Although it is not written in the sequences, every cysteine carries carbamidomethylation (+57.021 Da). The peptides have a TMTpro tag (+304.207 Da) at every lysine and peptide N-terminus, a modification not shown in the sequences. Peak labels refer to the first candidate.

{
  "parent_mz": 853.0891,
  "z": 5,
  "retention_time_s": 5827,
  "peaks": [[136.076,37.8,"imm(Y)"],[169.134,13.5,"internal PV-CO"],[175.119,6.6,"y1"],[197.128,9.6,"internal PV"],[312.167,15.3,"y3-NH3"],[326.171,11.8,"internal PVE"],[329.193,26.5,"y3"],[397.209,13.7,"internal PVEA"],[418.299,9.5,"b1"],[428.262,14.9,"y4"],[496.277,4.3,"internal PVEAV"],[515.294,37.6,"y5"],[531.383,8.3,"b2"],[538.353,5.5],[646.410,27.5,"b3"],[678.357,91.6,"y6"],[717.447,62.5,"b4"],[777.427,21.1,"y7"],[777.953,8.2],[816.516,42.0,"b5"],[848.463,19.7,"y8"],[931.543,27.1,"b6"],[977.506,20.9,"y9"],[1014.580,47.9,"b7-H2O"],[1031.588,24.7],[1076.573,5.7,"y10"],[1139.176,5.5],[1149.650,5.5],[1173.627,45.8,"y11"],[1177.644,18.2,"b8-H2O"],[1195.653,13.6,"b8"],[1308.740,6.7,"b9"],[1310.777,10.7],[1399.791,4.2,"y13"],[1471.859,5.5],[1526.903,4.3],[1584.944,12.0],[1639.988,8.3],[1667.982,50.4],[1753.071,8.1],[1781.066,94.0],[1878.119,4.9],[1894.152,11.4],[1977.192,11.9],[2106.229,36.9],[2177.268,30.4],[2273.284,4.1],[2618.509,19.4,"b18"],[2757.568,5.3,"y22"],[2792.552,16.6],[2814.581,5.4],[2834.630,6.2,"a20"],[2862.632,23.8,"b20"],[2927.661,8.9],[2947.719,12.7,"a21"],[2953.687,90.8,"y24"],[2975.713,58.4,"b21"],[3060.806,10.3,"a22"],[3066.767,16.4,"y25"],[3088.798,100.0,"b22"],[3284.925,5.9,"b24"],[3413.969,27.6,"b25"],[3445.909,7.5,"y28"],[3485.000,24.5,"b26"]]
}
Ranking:
  LLDAVDTYIPVPARDLEKPFLLPVEAVYSVPGR, probability 0.99
Chemical formula: C187[13C]14H320N42[15N]4O54
Calculated mass: 4260.4059 Da
Explained intensity: 74%

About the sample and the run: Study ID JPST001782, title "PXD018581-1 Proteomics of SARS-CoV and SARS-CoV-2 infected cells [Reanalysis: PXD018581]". H1299 cells infected with SARS-CoV or SARS-CoV-2 or uninfected; TMT-labelled proteome and phosphopeptide-enriched samples analysed on a Q Exactive HF-X; reanalysed with MaxQuant. Sample conditions: organism: Homo sapiens; strain: H1299; material: cells. Protein digestion was performed with trypsin. What were the spectra measured on? Q Exactive HF-X.